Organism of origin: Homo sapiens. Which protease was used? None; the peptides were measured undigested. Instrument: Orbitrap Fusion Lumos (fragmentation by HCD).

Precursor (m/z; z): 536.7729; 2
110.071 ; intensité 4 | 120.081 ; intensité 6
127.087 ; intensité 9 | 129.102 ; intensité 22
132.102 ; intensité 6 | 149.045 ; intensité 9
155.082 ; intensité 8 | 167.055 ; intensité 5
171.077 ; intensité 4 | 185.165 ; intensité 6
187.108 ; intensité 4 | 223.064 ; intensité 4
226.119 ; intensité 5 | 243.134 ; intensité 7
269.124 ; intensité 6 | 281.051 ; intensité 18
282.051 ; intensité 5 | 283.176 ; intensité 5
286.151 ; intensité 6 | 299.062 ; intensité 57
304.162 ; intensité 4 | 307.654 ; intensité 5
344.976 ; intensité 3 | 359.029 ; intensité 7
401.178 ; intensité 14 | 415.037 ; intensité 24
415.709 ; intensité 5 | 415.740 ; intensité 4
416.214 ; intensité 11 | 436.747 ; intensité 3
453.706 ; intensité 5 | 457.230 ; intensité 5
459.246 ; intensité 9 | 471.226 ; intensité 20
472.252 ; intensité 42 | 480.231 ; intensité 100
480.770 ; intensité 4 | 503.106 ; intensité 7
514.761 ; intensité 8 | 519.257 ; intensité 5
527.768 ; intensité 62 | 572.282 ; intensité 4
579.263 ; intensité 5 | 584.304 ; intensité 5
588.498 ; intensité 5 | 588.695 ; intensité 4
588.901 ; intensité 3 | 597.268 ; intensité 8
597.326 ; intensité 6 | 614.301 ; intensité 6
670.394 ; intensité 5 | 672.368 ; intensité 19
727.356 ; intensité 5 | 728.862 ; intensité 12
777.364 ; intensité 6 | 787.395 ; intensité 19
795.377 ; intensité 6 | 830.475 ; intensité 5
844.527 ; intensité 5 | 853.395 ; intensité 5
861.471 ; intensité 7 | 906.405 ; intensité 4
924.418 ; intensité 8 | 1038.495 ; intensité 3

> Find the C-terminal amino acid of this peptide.
L/I, that is, leucine or isoleucine.

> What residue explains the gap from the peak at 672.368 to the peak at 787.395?
Observed difference: 115.027. Matching residue: aspartate (D). Residue mass: 115.027.

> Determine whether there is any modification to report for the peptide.
None.

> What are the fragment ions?
132.10 is y1 | 243.13 is y2-H2O | 269.12 is b2-NH3 | 286.15 is b2 | 307.65 is b5++ | 401.18 is b3 | 459.25 is y4 | 471.23 is b8++ | 472.25 is y8++ | 527.77 is precursor-H2O++ | 614.30 is b5 | 672.37 is y6 | 787.40 is y7 | 795.38 is b7-NH3 | 924.42 is b8-NH3

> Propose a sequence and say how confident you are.
1. ERDGRPTEL 0.99

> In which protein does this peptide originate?
VIP36-like protein (LMAN2L, Q9H0V9), residues 189 to 197.

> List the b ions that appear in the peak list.
b2, b3, b5 and b8.

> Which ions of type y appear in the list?
y1, y4, y6, y7 and y8.

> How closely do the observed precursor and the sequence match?
That is an error of +0.3 ppm, since the calculated m/z is 536.7727.